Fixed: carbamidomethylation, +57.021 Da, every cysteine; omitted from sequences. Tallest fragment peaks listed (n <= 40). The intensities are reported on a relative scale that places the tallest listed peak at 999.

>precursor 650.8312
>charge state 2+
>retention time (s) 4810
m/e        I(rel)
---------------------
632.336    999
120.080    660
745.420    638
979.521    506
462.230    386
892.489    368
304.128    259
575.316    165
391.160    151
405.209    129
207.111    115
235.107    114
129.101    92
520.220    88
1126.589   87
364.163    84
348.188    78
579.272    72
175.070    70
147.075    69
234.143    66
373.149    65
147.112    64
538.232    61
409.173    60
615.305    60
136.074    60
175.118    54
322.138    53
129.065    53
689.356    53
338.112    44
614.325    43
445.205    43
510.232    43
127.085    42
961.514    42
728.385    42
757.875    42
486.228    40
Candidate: SSFSFLGLGGNSK
ID confidence: high
Alternative assignments: -
PTMs: none | Molecular formula: C58H89N15O19 | Calculated monoisotopic mass: 1299.6459 Da | Explained intensity: 87% | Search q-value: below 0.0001 | Species: Pisum sativum | Neutral mass: 1299.648 Da | Order not fixed by the main ion series: none
Peaks accounted for: Imm-F = 120.080; y1-18 = 129.101; a2 = 147.075; y1 = 147.112; b2 = 175.070; int SF-28 = 207.111; y2 = 234.143; int SF = 235.107; b3-18 = 304.128; b3 = 322.138; y3 = 348.188; b4-18 = 391.160; y4 = 405.209; b4 = 409.173; y5-17 = 445.205; y5 = 462.230; b5-18 = 538.232; y6 = 575.316; y7-18 = 614.325; y7-17 = 615.305; y7 = 632.336; y8 = 745.420; y9 = 892.489; y10-18 = 961.514; y10 = 979.521; y11 = 1126.589

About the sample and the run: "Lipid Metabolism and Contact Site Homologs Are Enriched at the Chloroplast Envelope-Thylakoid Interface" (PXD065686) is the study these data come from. Sample organism: Lathyrus oleraceus. Experimental condition: material: chloroplast membrane fraction; extract: sucrose gradient membrane fraction, in-gel tryptic digest. The sample was digested using trypsin. The data come from Orbitrap Eclipse.